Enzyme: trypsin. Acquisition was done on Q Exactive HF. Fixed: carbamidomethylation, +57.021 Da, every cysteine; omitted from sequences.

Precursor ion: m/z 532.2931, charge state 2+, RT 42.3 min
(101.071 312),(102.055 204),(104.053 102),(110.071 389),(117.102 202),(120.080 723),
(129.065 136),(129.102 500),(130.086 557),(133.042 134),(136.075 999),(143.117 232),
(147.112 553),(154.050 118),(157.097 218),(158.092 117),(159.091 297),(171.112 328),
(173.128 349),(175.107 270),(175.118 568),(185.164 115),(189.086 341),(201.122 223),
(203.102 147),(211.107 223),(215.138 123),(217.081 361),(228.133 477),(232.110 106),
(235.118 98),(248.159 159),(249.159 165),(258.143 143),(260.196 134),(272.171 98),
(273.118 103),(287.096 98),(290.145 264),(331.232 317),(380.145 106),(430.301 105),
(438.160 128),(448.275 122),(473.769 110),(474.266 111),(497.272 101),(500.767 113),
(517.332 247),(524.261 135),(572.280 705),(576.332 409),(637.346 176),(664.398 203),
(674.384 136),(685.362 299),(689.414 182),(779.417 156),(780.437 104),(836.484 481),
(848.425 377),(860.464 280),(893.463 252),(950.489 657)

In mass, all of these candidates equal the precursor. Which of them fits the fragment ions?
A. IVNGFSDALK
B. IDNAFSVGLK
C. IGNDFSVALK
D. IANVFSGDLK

Option C.

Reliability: high
What each peak is: 120.080 -> imm F, 129.102 -> y1-H2O, 130.086 -> y1-NH3, 143.117 -> a2, 147.112 -> y1, 171.112 -> b2, 258.143 -> internal SVA, 260.196 -> y2, 287.096 -> internal GND, 331.232 -> y3, 430.301 -> y4, 517.332 -> y5, 664.398 -> y6, 893.463 -> y8, 950.489 -> y9